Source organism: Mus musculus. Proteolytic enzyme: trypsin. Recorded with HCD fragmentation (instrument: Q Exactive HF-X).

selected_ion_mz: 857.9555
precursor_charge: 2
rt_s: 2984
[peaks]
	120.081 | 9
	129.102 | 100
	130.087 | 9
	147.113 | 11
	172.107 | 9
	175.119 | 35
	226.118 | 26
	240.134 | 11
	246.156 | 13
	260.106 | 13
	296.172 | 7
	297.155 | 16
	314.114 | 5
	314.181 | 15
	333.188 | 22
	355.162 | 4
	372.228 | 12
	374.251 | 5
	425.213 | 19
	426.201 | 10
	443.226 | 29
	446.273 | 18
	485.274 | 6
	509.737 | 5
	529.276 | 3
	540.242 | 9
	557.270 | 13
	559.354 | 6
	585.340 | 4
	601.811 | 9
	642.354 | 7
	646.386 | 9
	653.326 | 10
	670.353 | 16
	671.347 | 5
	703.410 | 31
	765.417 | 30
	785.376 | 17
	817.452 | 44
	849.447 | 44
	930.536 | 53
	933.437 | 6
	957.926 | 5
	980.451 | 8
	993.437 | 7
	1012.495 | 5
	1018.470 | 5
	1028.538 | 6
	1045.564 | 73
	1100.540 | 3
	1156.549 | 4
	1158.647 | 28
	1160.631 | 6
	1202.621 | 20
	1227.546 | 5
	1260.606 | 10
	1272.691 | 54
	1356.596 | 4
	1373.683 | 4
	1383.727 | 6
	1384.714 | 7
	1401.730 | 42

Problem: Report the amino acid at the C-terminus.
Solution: Arginine [R].

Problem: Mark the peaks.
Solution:
  175.119 y(1)+ +R
  246.156 y(2)+ +A
  333.188 y(3)+ +S
  446.273 y(4)+ +L
  559.354 y(5)+ +I
  646.386 y(6)+ +S
  703.410 y(7)+ +G
  817.452 y(8)+ +N
  930.536 y(9)+ +L
  1045.564 y(10)+ +D
  1158.647 y(11)+ +L
  1272.691 y(12)+ +N
  1401.730 y(13)+ +E
  765.417 y(14)++ +K
  314.181 b(3)+ +ANK
  443.226 b(4)+ +E
  557.270 b(5)+ +N
  670.353 b(6)+ +L
  785.376 b(7)+ +D
  1012.495 b(9)+ +LN
  1156.549 b(11)+ +GS
  1028.538 y(10)-NH3+
  1383.727 y(13)-H2O+
  1384.714 y(13)-NH3+
  296.172 b(3)-H2O+
  297.155 b(3)-NH3+
  425.213 b(4)-H2O+
  426.201 b(4)-NH3+
  540.242 b(5)-NH3+
  653.326 b(6)-NH3+
  529.276 a(5)+
  642.354 a(6)+
  849.447 parent-NH3++
  485.274 internal KENL

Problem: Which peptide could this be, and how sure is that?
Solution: ANKENLDLNGSILSAR, 99%

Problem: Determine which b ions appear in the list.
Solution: b3, b4, b5, b6, b7, b9 and b11.

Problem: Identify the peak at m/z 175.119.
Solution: For m/z 175.119, the assignment is y(1)+: the last residue (R), charge 1+.

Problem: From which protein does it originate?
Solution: Protein regulator of cytokinesis 1 (Prc1, G3UY19), residues 544 to 559.

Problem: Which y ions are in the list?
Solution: y1, y2, y3, y4, y5, y6, y7, y8, y9, y10, y11, y12, y13 and y14.